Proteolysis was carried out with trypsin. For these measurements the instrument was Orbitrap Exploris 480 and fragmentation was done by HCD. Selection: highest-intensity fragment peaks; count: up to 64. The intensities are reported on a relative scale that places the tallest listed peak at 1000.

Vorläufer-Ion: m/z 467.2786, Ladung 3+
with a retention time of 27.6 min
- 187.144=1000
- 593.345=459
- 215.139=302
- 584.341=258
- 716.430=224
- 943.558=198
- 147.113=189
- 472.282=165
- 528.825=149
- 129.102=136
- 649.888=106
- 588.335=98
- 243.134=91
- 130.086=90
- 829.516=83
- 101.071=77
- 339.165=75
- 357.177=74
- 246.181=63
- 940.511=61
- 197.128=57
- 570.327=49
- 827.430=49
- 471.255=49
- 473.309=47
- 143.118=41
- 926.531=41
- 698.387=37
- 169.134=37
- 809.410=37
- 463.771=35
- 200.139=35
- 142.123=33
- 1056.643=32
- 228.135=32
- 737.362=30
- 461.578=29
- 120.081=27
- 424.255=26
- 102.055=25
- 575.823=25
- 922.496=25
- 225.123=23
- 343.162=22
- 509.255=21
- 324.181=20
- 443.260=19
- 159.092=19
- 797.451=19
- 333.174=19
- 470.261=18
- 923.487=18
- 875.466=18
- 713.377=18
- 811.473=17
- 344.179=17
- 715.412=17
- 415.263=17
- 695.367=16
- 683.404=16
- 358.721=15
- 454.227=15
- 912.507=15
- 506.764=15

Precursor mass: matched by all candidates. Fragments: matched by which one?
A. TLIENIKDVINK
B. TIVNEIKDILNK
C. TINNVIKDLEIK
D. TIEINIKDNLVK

Option D, TIEINIKDNLVK. Match counts for b and y ions: 13 for A, 5 for B, 4 for C and 16 for D.

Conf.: 99%
Fragment ions: 147.113 y1 | 246.181 y2 | 473.309 y4 | 588.335 y5 | 716.430 y6 | 358.721 y6^2 | 829.516 y7 | 415.263 y7^2 | 943.558 y8 | 472.282 y8^2 | 1056.643 y9 | 528.825 y9^2 | 593.345 y10^2 | 649.888 y11^2 | 215.139 b2 | 344.179 b3 | 129.102 y1-H2O | 130.086 y1-NH3 | 570.327 y5-H2O | 926.531 y8-NH3 | 463.771 y8-NH3^2 | 584.341 y10-H2O^2 | 197.128 b2-H2O | 187.144 a2 | 200.139 int(IN-CO) | 225.123 int(IE-H2O) | 228.135 int(IN) | 243.134 int(IE) | 339.165 int(EIN-H2O) | 343.162 int(DNL) | 357.177 int(EIN) | 470.261 int(IEIN) | 471.255 int(NIKD) | 102.055 imm. E